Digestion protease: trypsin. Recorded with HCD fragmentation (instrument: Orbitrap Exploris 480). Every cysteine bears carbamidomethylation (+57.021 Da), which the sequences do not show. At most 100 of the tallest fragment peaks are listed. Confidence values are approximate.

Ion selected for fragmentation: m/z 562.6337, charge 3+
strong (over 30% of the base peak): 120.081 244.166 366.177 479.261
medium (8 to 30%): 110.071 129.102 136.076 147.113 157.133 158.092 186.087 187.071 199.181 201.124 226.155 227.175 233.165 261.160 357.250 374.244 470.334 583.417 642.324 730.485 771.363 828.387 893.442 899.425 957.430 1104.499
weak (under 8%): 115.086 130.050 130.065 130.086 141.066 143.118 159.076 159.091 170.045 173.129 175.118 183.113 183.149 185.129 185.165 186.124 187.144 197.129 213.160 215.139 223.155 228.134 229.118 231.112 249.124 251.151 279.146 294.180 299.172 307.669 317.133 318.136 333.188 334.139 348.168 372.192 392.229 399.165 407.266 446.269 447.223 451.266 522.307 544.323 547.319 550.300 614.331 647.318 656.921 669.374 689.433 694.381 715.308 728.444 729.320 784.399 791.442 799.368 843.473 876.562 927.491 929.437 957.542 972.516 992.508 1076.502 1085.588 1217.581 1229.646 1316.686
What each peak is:
110.071 immonium H
120.081 immonium F
129.102 y1-H2O
130.086 y1-NH3
147.113 y1
157.133 a2
185.129 b2
294.180 y2
299.172 b3
407.266 y3
544.323 y4
728.444 y6
843.473 y7
972.516 y8
1085.588 y9
1229.646 y11
1316.686 y12
Best candidate: AINASGSLEDLAHLFK (secure)
Precursor error: +0.5 ppm | Bonds covered: 12 of 15 | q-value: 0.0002 | Neutral mass: 1684.879 Da